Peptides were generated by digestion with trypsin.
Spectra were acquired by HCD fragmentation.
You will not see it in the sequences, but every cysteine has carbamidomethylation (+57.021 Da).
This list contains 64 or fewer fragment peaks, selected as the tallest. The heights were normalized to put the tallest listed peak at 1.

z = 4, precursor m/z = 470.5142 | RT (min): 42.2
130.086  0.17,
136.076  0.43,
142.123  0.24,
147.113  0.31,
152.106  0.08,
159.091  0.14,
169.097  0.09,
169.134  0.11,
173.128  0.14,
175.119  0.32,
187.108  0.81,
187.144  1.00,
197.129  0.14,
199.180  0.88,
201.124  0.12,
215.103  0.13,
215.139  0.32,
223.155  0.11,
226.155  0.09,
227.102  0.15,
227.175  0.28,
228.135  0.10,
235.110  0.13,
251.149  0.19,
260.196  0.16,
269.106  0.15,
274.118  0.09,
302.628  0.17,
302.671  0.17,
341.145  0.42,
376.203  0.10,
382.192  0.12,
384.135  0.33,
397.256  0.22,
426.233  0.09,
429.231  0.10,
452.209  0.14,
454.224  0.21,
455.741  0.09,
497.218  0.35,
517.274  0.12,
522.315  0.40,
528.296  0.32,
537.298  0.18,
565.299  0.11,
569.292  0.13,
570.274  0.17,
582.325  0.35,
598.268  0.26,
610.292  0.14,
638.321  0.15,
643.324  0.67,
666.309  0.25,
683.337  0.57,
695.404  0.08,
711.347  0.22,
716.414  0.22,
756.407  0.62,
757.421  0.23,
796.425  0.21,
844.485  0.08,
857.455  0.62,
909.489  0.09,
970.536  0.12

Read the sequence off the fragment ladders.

The precursor has m/z 470.5142 and charge 4+, which gives a neutral mass of 1878.028 Da.

y-ion ladder, read starting at the C-terminus, from H2O plus a proton (19.018):
y1 147.113: +128.095 = K
y2 260.196: +113.083 = L/I
y3 397.256: +137.060 = H
y4 528.296: +131.040 = M
y5 643.324: +115.028 = D
y6 756.407: +113.083 = L/I
y7 857.455: +101.048 = T
y8 970.536: +113.081 = L/I
MH+ minus the last y ion: 908.50 = unidentified residues

We read the b series from the N-terminus, starting from a proton (1.007):
b2 215.103: +214.096 = maybe D + V; order not shown
b? 569.292: +354.189 = unidentified residues
b? 683.337: +114.045 = N
b? 796.425: +113.088 = L/I

Given the precursor mass, the b ion at 796.425 and the y ion at 970.536 break bonds that are 113.08 apart: L/I

Putting the steps together: <214.096><354.189>NLLLTLDMHLK. This is not a full sequence. Mass does not tell L from I, so L stands for either.

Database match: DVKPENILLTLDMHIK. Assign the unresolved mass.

Gap 214.096 -> DV (214.095)
Gap 354.189 -> KPE (354.190)
Its calculated mass is 1878.028 Da, and the precursor gives 1878.028.

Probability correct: 99%
Peak annotations: 130.086: y1-NH3, 147.113: y1, 187.108: a2, 215.103: b2, 260.196: y2, 341.145: internal-PEN, 382.192: internal-MHI, 384.135: internal-DMH, 397.256: y3, 429.231: y7^2+, 497.218: internal-LDMH, 528.296: y4, 569.292: b5, 643.324: y5, 666.309: b6-NH3, 683.337: b6, 756.407: y6, 796.425: b7, 857.455: y7, 970.536: y8